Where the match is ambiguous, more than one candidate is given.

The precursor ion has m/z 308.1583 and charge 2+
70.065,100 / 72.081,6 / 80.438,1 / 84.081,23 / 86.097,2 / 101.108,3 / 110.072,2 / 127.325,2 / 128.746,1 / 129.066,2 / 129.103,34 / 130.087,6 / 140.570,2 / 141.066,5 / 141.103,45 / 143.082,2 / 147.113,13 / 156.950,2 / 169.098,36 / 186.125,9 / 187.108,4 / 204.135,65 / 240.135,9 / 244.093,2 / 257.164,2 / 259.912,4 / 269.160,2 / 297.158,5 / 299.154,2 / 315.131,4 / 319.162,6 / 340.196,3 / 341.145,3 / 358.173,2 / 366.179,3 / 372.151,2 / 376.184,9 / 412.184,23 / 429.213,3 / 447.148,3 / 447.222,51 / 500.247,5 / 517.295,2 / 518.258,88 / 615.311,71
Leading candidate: PAAGDGK
Assignment confidence: almost certain, 99%
Mods: none
Formula: C25H42N8O10
Explained intensity: 93%
Backbone bonds with an ion: 6 of 6
From protein: Heterogeneous nuclear ribonucleoprotein U (HNRNPU, Q00839)
Residues: 228-234
Precursor neutral mass: 614.302 Da
Order not shown by the fragments: none
Interpreted peaks: 70.07 imm P, 518.26 y6, 615.31 parent, 204.14 y2, 447.22 y5, 141.10 a2, 169.10 b2, 129.10 y1-H2O, 84.08 imm K-NH3, 412.18 b5, 147.11 y1, 376.18 y4, 240.14 b3, 186.13 y2-H2O, 130.09 y1-NH3, 319.16 y3, 500.25 y6-H2O, 297.16 b4, 315.13 int AAGD, 187.11 y2-NH3, 101.11 imm K, 429.21 y5-H2O, 358.17 y4-H2O, 299.15 parent-H2O++, 143.08 int AA, 129.07 int AG, 269.16 a4, 244.09 int AGD

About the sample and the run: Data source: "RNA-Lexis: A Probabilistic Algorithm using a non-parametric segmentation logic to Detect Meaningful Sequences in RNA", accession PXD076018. Origin (species): Homo sapiens. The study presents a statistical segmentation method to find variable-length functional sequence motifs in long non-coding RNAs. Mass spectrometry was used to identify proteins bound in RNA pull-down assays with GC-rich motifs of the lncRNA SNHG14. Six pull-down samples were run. Digestion of the proteins employed trypsin. MS used: Orbitrap Exploris 480. Where isotope peaks gave a fragment's charge, it was converted to its singly charged m/z.